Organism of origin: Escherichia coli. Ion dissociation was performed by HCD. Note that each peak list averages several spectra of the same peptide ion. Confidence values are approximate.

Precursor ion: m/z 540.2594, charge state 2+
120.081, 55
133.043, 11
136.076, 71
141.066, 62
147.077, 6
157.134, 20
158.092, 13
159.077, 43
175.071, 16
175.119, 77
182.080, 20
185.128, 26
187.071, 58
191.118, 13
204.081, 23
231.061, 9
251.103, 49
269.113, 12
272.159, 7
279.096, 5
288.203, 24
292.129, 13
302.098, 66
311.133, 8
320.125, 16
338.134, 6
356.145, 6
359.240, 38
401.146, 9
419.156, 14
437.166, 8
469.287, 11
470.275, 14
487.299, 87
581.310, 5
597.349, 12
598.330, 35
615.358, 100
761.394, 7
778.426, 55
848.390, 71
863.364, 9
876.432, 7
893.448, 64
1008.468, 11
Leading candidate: ADDYQQALR
Chance of being right: 99%
Chemical formula: C45H70N14O17; Share of listed intensity explained: 69%; Cleavages seen: 8 of 8; Source protein: 6-phosphogluconate dehydrogenase, decarboxylating (gnd, P00350); Location: 397-405; Taxon: Escherichia coli; Order not shown by the fragments: none
Marked peaks:
175.119  y1
288.203  y2
359.240  y3
487.299  y4
615.358  y5
778.426  y6
893.448  y7
1008.468  y8
187.071  b2
302.098  b3
158.092  y1-NH3
469.287  y4-H2O
470.275  y4-NH3
598.330  y5-NH3
761.394  y6-NH3
159.077  a2
157.134  AL-CO internal
185.128  AL internal
231.061  DD internal
251.103  DY-CO internal
279.096  DY internal
292.129  YQ internal
136.076  immonium Y